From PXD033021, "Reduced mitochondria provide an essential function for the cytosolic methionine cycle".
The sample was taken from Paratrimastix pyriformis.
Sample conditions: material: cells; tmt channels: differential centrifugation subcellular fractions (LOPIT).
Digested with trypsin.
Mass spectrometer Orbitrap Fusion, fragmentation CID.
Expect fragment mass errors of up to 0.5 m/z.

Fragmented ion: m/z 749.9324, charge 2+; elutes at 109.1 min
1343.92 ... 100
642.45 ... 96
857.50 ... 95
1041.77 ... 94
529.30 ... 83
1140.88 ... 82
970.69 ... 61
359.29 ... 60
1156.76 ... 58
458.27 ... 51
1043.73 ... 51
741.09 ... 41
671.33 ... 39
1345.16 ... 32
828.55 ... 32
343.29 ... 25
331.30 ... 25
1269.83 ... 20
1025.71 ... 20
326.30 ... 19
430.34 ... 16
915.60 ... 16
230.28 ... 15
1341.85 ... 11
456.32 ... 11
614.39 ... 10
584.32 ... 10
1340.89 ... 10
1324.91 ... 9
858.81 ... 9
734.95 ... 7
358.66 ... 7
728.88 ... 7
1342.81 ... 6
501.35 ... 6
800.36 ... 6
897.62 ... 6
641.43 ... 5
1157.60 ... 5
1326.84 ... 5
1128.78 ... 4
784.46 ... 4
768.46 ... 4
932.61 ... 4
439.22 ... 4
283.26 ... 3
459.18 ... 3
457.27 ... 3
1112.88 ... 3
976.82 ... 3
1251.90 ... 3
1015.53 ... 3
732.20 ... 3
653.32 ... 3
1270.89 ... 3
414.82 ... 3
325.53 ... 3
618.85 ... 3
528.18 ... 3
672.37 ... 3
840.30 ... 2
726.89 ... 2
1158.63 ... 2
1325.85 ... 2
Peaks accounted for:
| m/z | ion |
|---|---|
| 343.29 | y3+ |
| 456.32 | y4+ |
| 584.32 | y5+ |
| 671.33 | y6+ |
| 857.50 | y7+ |
| 970.69 | y8+ |
| 1041.77 | y9+ |
| 1140.88 | y10+ |
| 359.29 | b1+ |
| 458.27 | b2+ |
| 529.30 | b3+ |
| 642.45 | b4+ |
| 828.55 | b5+ |
| 915.60 | b6+ |
| 1043.73 | b7+ |
| 1156.76 | b8+ |
| 1324.91 | b10+ |
| 326.30 | y3-NH3+ |
| 897.62 | b6-H2O+ |
| 1025.71 | b7-H2O+ |
| 331.30 | a1+ |
| 430.34 | a2+ |
| 501.35 | a3+ |
| 614.39 | a4+ |
| 1128.78 | a8+ |
| 741.09 | precursor-H2O++ |
| 457.27 | y4+ 13C |
| 459.18 | b2+ 13C |
| 672.37 | y6+ 13C |
| 1157.60 | b8+ 13C |
| 1325.85 | b10+ 13C |
Peptide matches:
- (+229.16)-EVAIWSQIPAR, probability 99%
Formula: C66[13C]4H112N17[15N]O18
Calculated monoisotopic mass: 1497.8507 Da
Precursor mass error: -0.3 ppm
Backbone bonds with an ion: 9 of 10
Protein: E3 ubiquitin-protein ligase HERC2 (PAPYR_6903, A0ABQ8UH86)
Position in protein: 2178-2188
Taxon: Paratrimastix pyriformis
Order not shown by the fragments: P9-A10